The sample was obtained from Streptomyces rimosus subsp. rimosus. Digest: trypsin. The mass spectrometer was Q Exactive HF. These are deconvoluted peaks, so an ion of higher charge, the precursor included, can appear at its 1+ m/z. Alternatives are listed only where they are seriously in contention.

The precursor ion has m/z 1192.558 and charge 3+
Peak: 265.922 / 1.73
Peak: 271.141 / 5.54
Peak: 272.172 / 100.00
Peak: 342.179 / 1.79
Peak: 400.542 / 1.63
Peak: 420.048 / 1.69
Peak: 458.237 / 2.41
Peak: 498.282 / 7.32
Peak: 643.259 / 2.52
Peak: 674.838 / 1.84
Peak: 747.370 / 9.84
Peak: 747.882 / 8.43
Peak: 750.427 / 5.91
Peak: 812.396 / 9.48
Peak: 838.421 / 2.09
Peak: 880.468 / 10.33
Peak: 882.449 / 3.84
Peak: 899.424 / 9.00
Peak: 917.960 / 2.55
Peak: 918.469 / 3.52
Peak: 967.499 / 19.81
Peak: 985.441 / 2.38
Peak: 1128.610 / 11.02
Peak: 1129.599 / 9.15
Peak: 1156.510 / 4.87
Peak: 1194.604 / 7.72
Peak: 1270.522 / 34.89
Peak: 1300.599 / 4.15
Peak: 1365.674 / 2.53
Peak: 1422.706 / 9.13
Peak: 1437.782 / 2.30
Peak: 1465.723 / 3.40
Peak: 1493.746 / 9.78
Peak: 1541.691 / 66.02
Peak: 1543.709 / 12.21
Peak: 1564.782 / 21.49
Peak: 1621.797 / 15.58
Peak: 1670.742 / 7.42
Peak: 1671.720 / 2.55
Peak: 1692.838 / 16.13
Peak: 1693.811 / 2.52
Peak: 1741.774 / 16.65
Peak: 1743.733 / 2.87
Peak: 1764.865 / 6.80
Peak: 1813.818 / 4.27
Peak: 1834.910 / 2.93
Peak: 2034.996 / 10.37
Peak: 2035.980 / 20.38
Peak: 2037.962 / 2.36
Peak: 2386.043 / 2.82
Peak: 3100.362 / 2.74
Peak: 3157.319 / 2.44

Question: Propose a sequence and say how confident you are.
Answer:
1) NGVARPEGVSPETAGAAGAAAAEPGSGSGEASGPAEADPR | very high, 99%

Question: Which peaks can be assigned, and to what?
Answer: 272.172 = y2; 1541.691 = y17; 1564.782 = b17; 967.499 = b10; 1741.774 = y19; 1692.838 = b19; 1621.797 = b18; 2034.996 = b23; 880.468 = b9; 747.370 = b16++; 1493.746 = b16; 812.396 = y8; 1422.706 = b15; 899.424 = y9; 1670.742 = y18; 498.282 = b5; 271.141 = b3; 1300.599 = y14; 882.449 = b20++; 918.469 = b21++ isotope; 1834.910 = b21; 917.960 = b21++; 1365.674 = b14; 1693.811 = y38-H2O++; 458.237 = y4; 838.421 = b19-NH3++; 674.838 = b14-NH3++; 342.179 = b4

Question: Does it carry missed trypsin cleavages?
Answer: No site was missed.

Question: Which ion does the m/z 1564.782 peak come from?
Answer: m/z 1564.782 is identified as b17, representing the first 17 residues (NGVARPEGVSPETAGAA), charge 1+.

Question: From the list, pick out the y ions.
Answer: y2, y4, y8, y9, y14, y17, y18 and y19.

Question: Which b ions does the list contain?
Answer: b3, b4, b5, b9, b10, b14, b15, b16, b17, b18, b19, b20, b21 and b23.